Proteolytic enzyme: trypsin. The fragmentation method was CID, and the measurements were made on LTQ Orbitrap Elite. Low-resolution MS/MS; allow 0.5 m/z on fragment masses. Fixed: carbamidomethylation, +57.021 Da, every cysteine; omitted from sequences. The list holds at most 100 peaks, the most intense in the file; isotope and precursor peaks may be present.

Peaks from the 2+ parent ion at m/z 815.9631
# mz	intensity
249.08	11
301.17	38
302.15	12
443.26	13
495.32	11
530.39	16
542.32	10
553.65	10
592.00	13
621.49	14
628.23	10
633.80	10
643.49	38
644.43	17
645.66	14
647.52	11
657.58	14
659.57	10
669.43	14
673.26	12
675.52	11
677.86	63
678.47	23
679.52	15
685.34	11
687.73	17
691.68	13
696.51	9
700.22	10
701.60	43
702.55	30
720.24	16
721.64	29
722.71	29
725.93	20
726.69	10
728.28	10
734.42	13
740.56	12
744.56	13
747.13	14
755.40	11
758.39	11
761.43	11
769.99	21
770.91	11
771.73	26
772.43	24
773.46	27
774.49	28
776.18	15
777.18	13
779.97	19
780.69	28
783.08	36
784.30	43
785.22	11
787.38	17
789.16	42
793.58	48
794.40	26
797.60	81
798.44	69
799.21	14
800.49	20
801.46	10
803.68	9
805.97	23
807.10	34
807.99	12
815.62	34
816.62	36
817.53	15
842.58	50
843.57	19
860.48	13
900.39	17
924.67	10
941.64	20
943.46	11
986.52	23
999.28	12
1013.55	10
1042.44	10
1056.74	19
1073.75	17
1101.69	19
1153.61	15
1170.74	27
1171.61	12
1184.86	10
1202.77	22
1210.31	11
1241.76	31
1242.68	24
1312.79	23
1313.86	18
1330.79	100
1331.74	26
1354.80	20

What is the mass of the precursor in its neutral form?
Neutral mass = 2 × (m/z − 1.00728) = 1629.912 Da.

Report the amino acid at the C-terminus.
Lysine, written K.

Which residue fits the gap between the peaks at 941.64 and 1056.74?
The match is aspartate (D): gap 115.10, residue mass 115.03.

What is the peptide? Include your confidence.
YLLANDVAKLTQPGK
Conf.: near certain

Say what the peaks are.
301.17 y_3 +PGK, 530.39 y_5 +TQ, 643.49 y_6 +L, 842.58 y_8 +AK, 941.64 y_9 +V, 1056.74 y_10 +D, 1170.74 y_11 +N, 1241.76 y_12 +A, 621.49 y_12^2, 1354.80 y_13 +L, 677.86 y_13^2, 860.48 b_8, 1101.69 b_10 +KL, 1202.77 b_11 +T, 1330.79 b_12 +Q, 443.26 b_4-18, 772.43 b_7-17, 1312.79 b_12-18, 807.10 precursor-18^2, 644.43 y_6 isotope, 843.57 y_8 isotope, 1171.61 y_11 isotope, 1242.68 y_12 isotope, 1313.86 b_12-18 isotope, 1331.74 b_12 isotope

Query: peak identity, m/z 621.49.
The annotation at m/z 621.49 is y_12^2, which stands for the last 12 residues (ANDVAKLTQPGK), charge 2+.